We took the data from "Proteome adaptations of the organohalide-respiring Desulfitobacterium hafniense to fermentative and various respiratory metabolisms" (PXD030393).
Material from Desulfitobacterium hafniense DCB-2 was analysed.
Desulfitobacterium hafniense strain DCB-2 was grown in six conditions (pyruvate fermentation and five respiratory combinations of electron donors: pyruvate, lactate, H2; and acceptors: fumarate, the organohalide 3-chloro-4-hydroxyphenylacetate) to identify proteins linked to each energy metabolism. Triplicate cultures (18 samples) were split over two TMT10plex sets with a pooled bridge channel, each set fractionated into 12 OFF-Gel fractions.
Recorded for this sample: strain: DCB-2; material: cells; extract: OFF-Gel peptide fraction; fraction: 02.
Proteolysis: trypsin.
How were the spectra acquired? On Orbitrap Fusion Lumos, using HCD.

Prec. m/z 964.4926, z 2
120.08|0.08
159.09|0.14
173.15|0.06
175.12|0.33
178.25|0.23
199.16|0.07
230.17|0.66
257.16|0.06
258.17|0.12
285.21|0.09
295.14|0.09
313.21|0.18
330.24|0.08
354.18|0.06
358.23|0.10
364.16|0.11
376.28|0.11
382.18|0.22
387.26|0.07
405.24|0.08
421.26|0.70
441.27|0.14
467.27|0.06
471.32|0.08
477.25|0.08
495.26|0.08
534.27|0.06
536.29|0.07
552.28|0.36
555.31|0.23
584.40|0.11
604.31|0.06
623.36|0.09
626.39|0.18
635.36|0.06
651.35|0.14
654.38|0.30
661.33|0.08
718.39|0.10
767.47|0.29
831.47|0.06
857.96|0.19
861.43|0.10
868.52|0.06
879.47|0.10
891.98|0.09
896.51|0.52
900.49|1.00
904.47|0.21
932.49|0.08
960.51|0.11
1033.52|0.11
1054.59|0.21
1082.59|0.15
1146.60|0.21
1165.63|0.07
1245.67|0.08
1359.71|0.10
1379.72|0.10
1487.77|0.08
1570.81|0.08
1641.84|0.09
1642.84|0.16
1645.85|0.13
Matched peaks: y1 (175.12) | y3 (421.26) | y4 (536.29) | y5 (635.36) | b5 (831.47) | b6 (960.51) | b7 (1146.60) | y2-NH3 (257.16) | y6-CH4SO (718.39) | y7-CH4SO (904.47) | y8-CH4SO (1033.52) | y10-CH4SO (1245.67) | y11-CH4SO (1359.71) | y12-CH4SO (1487.77) | b2-CH4SO (441.27) | b3-CH4SO (555.31) | b4-CH4SO (654.38) | b5-CH4SO (767.47) | b6-CH4SO (896.51) | b7-CH4SO (1082.59) | p-CH4SO++ (932.49) | imm F (120.08) | imm W (159.09) | intact tag (230.17)
Potential peptides:
1. (+229.16)-M(+15.99)QNVLEWM(+15.99)VDFVR | 0.98
Molecular formula: C83[13C]4H135N20[15N]O24S2
Precursor mass error: +8.9 ppm
Explained intensity: 47%
Protein: ATP synthase subunit a (atpB, B8FZ40)
Taxon: Desulfitobacterium hafniense
Stretches of unproven order: M1-L5, F11-V12